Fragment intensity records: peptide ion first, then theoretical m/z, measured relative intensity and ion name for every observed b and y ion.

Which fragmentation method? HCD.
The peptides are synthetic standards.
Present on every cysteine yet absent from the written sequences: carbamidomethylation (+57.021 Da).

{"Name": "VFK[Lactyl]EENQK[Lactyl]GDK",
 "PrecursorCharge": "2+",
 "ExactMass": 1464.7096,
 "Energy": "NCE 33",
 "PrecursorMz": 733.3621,
 "peak_list": [[147.113,11,"y1"],[247.144,13,"b2"],[262.140,5,"y2"],[319.161,26,"y3"],[447.260,27,"b3"],[519.277,25,"y4"],[574.285,2,"b8 2+"],[576.303,3,"b4"],[610.294,27,"y9 2+"],[647.336,9,"y5"],[683.828,9,"y10 2+"],[761.379,25,"y6"],[890.421,52,"y7"],[1019.464,100,"y8"],[1147.563,2,"b8"],[1219.580,70,"y9"],[1366.649,10,"y10"]]}

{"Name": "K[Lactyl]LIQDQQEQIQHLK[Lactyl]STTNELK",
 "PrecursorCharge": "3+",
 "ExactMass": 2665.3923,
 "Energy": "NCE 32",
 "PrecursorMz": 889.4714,
 "peak_list": [[147.113,16,"y1"],[260.197,21,"y2"],[314.207,100,"b2"],[389.239,4,"y3"],[427.292,55,"b3"],[463.751,1,"b7 2+"],[503.282,5,"y4"],[528.272,1,"b8 2+"],[555.350,5,"b4"],[604.330,9,"y5"],[621.838,5,"y10 2+"],[648.843,1,"b10 2+"],[670.377,5,"b5"],[685.867,2,"y11 2+"],[705.378,7,"y6"],[742.409,12,"y12 2+"],[781.402,1,"b12 2+"],[792.410,22,"y7"],[798.436,5,"b6"],[806.439,7,"y13 2+"],[870.960,8,"y14 2+"],[926.494,9,"b7"],[934.989,7,"y15 2+"],[938.002,1,"b14 2+"],[992.526,21,"y8"],[999.019,11,"y16 2+"],[1032.042,1,"b16 2+"],[1055.537,3,"b8"],[1056.532,28,"y17 2+"],[1105.610,11,"y9"],[1120.561,21,"y18 2+"],[1139.587,1,"b18 2+"],[1177.103,33,"y19 2+"],[1183.595,2,"b9"],[1204.109,1,"b19 2+"],[1233.645,4,"y20 2+"],[1242.669,9,"y10"],[1260.651,1,"b20 2+"],[1370.727,6,"y11"],[1424.738,1,"b11"],[1483.812,2,"y12"],[1561.797,2,"b12"],[1611.870,2,"y13"],[1674.881,2,"b13"],[1740.913,1,"y14"]]}

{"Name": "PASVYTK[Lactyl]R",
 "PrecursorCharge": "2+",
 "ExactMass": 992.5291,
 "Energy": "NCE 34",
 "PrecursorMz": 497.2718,
 "peak_list": [[169.097,43,"b2"],[175.119,54,"y1"],[256.129,26,"b3"],[375.235,5,"y2"],[476.283,12,"y3"],[518.261,3,"b5"],[639.346,51,"y4"],[738.414,26,"y5"],[825.446,100,"y6"],[896.484,75,"y7"]]}

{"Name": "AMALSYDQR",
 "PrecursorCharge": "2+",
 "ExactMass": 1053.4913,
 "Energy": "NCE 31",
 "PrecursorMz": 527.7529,
 "peak_list": [[175.119,21,"y1"],[203.085,100,"b2"],[274.122,57,"b3"],[291.138,1,"y4 2+"],[303.178,74,"y2"],[387.206,2,"b4"],[391.196,3,"y6 2+"],[418.204,6,"y3"],[426.714,1,"y7 2+"],[581.268,23,"y4"],[637.301,1,"b6"],[668.300,85,"y5"],[781.384,47,"y6"],[852.421,67,"y7"],[983.461,2,"y8"]]}

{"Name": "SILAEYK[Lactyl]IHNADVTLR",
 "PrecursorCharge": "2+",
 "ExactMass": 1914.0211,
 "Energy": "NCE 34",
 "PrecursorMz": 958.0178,
 "peak_list": [[175.119,26,"y1"],[201.123,46,"b2"],[288.203,4,"y2"],[314.207,34,"b3"],[385.245,16,"b4"],[389.251,13,"y3"],[463.246,4,"y8 2+"],[488.319,41,"y4"],[514.287,12,"b5"],[603.346,7,"y5"],[619.846,10,"y10 2+"],[674.383,15,"y6"],[677.350,10,"b6"],[701.378,10,"y11 2+"],[765.899,4,"y12 2+"],[788.426,44,"y7"],[801.418,8,"y13 2+"],[814.420,2,"b14 2+"],[857.960,13,"y14 2+"],[877.467,5,"b7"],[925.485,100,"y8"],[1038.569,62,"y9"],[1238.685,38,"y10"],[1401.749,37,"y11"],[1427.717,6,"b12"],[1530.791,24,"y12"],[1601.828,25,"y13"],[1714.912,6,"y14"]]}

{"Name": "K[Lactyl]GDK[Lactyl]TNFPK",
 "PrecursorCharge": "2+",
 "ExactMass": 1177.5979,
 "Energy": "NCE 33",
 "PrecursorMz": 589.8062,
 "peak_list": [[147.113,18,"y1"],[244.166,35,"y2"],[258.145,9,"b2"],[337.671,2,"b5 2+"],[373.172,12,"b3"],[391.234,7,"y3"],[505.277,3,"y4"],[573.288,2,"b4"],[606.325,8,"y5"],[674.336,100,"b5"],[806.441,10,"y6"],[921.468,10,"y7"],[935.447,12,"b7"],[978.489,24,"y8"]]}

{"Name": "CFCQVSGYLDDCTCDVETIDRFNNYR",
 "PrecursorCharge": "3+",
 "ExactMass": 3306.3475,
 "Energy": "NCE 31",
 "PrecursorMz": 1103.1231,
 "peak_list": [[175.119,18,"y1"],[308.106,48,"b2"],[338.182,2,"y2"],[435.222,2,"y6 2+"],[452.225,1,"y3"],[468.137,35,"b3"],[566.268,2,"y4"],[596.196,30,"b4"],[599.802,7,"y9 2+"],[664.323,2,"y10 2+"],[695.264,9,"b5"],[713.337,1,"y5"],[713.857,5,"y11 2+"],[782.296,8,"b6"],[839.317,1,"b7"],[851.386,10,"y13 2+"],[869.438,7,"y6"],[901.910,14,"y14 2+"],[981.925,29,"y15 2+"],[1039.439,36,"y16 2+"],[1096.952,9,"y17 2+"],[1115.465,1,"b9"],[1153.494,26,"y18 2+"],[1235.026,40,"y19 2+"],[1263.537,31,"y20 2+"],[1307.053,100,"y21 2+"],[1327.639,1,"y10"],[1356.587,39,"y22 2+"],[1420.616,12,"y23 2+"],[1426.707,2,"y11"],[1500.631,20,"y24 2+"]]}

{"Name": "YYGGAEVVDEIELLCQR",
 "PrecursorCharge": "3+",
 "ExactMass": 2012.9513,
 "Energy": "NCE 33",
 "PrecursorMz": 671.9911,
 "peak_list": [[175.119,49,"y1"],[288.650,5,"y4 2+"],[303.178,18,"y2"],[327.134,5,"b2"],[463.208,87,"y3"],[512.214,6,"b5"],[576.292,69,"y4"],[641.257,18,"b6"],[689.376,69,"y5"],[740.325,28,"b7"],[818.419,100,"y6"],[839.393,14,"b8"],[931.503,23,"y7"],[954.420,10,"b9"],[1083.463,18,"b10"],[1175.573,31,"y9"],[1274.641,12,"y10"]]}